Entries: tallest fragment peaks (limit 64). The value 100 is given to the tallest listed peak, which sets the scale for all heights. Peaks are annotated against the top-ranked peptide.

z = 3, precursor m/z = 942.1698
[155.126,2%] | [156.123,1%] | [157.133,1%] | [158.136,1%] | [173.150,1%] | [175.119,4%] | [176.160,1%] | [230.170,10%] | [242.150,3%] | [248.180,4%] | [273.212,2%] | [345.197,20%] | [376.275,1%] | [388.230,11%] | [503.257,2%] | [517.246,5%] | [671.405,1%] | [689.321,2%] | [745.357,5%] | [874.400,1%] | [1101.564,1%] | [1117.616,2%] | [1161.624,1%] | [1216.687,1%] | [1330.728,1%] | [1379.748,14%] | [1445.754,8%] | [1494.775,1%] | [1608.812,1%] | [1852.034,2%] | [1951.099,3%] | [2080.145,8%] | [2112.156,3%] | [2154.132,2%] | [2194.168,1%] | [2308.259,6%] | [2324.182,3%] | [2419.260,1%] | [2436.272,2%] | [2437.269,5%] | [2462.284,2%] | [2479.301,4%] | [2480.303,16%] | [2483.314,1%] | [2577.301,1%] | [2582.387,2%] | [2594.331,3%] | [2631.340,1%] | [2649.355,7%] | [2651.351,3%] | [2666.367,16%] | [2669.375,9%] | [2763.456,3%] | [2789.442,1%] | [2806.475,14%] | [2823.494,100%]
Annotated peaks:
175.119	y1
230.170	whole tag
345.197	b1
388.230	y3
503.257	y4
517.246	b3
689.321	y6
745.357	b5
874.400	b6
1117.616	y8
1161.624	b15(2+)
1216.687	y9
1330.728	b8
1379.748	y10
1445.754	b9
1494.775	y11
1608.812	b10
1852.034	y12
1951.099	y13
2080.145	y14
2308.259	y16
2419.260	b16-H2O
2437.269	b16
2462.284	y18-H2O
2480.303	y18
Call: (tmt)-N(deam)GDLDEVK(tmt)DYVAK(tmt)GEDVNR
Probability: 0.99
Competing matches: none
Formula: C113[13C]12H201N28[15N]3O42
Precursor error: +0.6 ppm
Intensity explained: 41%
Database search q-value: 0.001
Source protein: Myotrophin (MTPN, P58546)
Protein positions: 12-30
Measured neutral mass: 2823.488 Da
Stretches of unproven order: G2-D3, L4-D5, A12-K13, G14-E15, V17-N18

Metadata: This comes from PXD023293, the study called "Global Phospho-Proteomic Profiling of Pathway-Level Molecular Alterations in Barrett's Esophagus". Taxonomy: Homo sapiens. The sample: material: esophageal biopsy; multiplexed: Barrett's esophagus, paired adjacent normal and non-Barrett's control biopsies. The digestion used trypsin. The data come from Q Exactive HF-X. Where isotope peaks gave a fragment's charge, it was converted to its singly charged m/z.